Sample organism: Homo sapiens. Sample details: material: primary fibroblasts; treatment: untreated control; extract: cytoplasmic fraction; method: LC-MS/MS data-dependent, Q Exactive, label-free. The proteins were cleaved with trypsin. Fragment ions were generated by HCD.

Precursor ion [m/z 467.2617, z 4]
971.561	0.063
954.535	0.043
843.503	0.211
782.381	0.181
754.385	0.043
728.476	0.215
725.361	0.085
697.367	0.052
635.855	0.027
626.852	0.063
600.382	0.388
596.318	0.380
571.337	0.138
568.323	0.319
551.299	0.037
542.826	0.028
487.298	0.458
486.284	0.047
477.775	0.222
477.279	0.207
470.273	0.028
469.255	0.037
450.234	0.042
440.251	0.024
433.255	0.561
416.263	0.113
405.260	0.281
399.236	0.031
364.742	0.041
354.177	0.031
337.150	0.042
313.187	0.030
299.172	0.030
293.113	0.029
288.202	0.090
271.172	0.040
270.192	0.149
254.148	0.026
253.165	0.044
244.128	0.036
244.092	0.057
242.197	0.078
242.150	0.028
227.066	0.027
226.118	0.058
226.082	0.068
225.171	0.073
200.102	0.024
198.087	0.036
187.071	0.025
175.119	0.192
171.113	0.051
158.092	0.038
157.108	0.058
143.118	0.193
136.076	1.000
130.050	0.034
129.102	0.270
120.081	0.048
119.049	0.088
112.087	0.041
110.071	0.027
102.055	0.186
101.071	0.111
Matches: {"RLYYEGLQDKLAQIR": "confident"}
Calculated mass: 1865.0159 Da | Precursor mass error: +0.9 ppm | Cleavages seen: 13 of 14 | Taxon: Homo sapiens | Precursor neutral mass: 1865.018 Da | Order taken from the database: R1-L2
Assignments:
971.561	0.063 [y8]
954.535	0.043 [y8-NH3]
843.503	0.211 [y7]
782.381	0.181 [b6]
754.385	0.043 [a6]
728.476	0.215 [y6]
725.361	0.085 [b5]
697.367	0.052 [a5]
635.855	0.027 [y11^2]
626.852	0.063 [y11-H2O^2]
600.382	0.388 [y5]
596.318	0.380 [b4]
571.337	0.138 [y10^2]
568.323	0.319 [a4]
551.299	0.037 [unassigned]
542.826	0.028 [y9^2]
487.298	0.458 [y4]
486.284	0.047 [y8^2]
477.775	0.222 [y8-NH3^2]
477.279	0.207 [y8-H2O^2]
470.273	0.028 [y4-NH3]
469.255	0.037 [unassigned]
450.234	0.042 [unassigned]
440.251	0.024 [unassigned]
433.255	0.561 [b3]
416.263	0.113 [y3]
405.260	0.281 [a3]
399.236	0.031 [y3-NH3]
364.742	0.041 [y6^2]
354.177	0.031 [b5-H2O^2]
337.150	0.042 [unassigned]
313.187	0.030 [int. LAQ]
299.172	0.030 [int. GLQ]
293.113	0.029 [int. YE]
288.202	0.090 [y2]
271.172	0.040 [y2-NH3]
270.192	0.149 [b2]
254.148	0.026 [unassigned]
253.165	0.044 [b2-NH3]
244.128	0.036 [int. DK]
244.092	0.057 [int. QD]
242.197	0.078 [a2]
242.150	0.028 [int. LQ]
227.066	0.027 [unassigned]
226.118	0.058 [unassigned]
226.082	0.068 [unassigned]
225.171	0.073 [unassigned]
200.102	0.024 [int. AQ]
198.087	0.036 [unassigned]
187.071	0.025 [int. EG]
175.119	0.192 [y1]
171.113	0.051 [int. GL]
158.092	0.038 [y1-NH3]
157.108	0.058 [y1-H2O]
143.118	0.193 [int. GL-CO]
136.076	1.000 [immonium Y]
130.050	0.034 [unassigned]
129.102	0.270 [unassigned]
120.081	0.048 [unassigned]
119.049	0.088 [unassigned]
112.087	0.041 [immonium R-NH3]
110.071	0.027 [unassigned]
102.055	0.186 [immonium E]
101.071	0.111 [immonium Q]